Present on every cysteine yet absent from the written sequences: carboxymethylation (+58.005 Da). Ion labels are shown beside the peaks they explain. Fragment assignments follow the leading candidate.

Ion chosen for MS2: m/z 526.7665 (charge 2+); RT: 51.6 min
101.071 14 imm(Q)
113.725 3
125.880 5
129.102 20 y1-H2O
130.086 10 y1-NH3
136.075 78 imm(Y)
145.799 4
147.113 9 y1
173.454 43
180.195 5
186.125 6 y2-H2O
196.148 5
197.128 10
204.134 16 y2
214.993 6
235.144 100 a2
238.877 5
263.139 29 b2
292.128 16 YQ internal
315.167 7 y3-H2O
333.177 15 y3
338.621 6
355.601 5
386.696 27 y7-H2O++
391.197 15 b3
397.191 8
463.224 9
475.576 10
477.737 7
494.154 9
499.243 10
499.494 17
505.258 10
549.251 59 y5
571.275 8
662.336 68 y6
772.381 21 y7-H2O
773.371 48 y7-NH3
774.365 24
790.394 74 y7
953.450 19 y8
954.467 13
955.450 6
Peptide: VYQISEEGK, probability 99%
PTMs: none
Formula: C46H73N11O17
Calculated mass: 1051.5186 Da
Mass error: -0.1 ppm
Source protein: Fibronectin (Fn1, P11276)
Residues: 789-797
Species: Mus musculus
Precursor neutral mass: 1051.518 Da
Stretches of unproven order: S5-E6

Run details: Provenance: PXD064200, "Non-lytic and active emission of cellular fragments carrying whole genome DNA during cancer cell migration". Organism: Mus musculus. EV proteins from 200 ml conditioned medium; 20 µg in-gel stacking, DTT reduction, alkylation, trypsin; C18 nanoLC 3 h gradient; Orbitrap Fusion DDA, MS1 120k, HCD 15k, top speed. Proteins were cut into peptides with trypsin. MS instrument: Orbitrap Fusion.